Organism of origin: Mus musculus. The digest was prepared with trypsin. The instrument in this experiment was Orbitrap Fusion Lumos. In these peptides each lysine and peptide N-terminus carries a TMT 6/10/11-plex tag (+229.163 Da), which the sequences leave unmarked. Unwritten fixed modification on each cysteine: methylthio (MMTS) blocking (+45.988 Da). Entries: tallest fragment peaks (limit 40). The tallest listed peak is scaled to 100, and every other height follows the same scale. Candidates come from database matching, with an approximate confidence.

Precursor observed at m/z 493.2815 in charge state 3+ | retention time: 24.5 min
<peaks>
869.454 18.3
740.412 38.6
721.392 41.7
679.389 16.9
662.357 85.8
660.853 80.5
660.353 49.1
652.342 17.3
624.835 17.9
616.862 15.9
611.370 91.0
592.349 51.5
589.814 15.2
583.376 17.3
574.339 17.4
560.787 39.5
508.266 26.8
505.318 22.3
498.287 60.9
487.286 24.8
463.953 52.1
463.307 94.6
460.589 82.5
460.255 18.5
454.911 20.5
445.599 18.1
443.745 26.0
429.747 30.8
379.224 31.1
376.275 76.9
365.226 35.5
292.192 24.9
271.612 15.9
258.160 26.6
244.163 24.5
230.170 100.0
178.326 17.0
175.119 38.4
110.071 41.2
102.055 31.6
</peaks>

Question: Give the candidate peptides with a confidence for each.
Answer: RQ(+0.98)LEEESK, probability 0.99

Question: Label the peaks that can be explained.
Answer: y1 376.275, y2 463.307, y3 592.349, y4 721.392, b2²⁺ 258.160, b4²⁺ 379.224, b5²⁺ 443.745, b6²⁺ 508.266, y3-H2O 574.339, b2-NH3 498.287, b3-NH3 611.370, b4-NH3 740.412, b5-NH3 869.454, Imm-E 102.055, whole tag 230.170

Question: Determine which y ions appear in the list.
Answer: y1, y2, y3 and y4.

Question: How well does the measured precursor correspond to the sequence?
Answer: The m/z calculates to 493.2803, so the error is +2.5 ppm.

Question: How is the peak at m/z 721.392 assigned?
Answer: The peak at m/z 721.392 is the ion y4, which here means the last 4 residues (EESK), charge 1+.

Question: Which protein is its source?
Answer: Myosin-4 (Myh4, Q5SX39), residues 1321 to 1328 (shared; other genes: 1).